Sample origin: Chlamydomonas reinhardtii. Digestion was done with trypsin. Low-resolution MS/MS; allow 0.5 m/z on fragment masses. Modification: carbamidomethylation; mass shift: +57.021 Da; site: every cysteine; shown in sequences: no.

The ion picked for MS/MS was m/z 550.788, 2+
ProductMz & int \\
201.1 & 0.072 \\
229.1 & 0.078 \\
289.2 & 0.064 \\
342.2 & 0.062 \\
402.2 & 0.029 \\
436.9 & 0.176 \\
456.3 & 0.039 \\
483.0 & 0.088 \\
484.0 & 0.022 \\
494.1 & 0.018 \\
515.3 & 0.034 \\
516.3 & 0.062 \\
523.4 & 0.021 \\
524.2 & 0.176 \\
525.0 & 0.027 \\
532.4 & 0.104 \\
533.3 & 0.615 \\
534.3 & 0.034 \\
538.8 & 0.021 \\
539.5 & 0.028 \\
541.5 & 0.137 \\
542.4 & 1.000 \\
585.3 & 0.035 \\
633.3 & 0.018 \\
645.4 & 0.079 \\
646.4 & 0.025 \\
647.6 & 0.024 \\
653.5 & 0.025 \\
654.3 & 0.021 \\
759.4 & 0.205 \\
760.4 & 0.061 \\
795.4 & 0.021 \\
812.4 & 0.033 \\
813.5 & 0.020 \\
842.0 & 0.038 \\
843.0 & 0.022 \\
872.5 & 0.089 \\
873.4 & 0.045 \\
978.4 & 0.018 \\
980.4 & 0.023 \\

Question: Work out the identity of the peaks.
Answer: 289.2 -> y2+, 402.2 -> y3+, 516.3 -> y4+, 645.4 -> y5+, 759.4 -> y6+, 872.5 -> y7+, 436.9 -> y7++, 229.1 -> b2+, 342.2 -> b3+, 456.3 -> b4+, 585.3 -> b5+, 812.4 -> b7+, 795.4 -> b7-NH3+, 201.1 -> a2+, 541.5 -> precursor-H2O++, 646.4 -> y5+ M+1, 760.4 -> y6+ M+1, 813.5 -> b7+ M+1, 873.4 -> y7+ M+1

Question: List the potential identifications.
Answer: DLLNENINR
Estimated probability: 99%
Alternative assignments: none found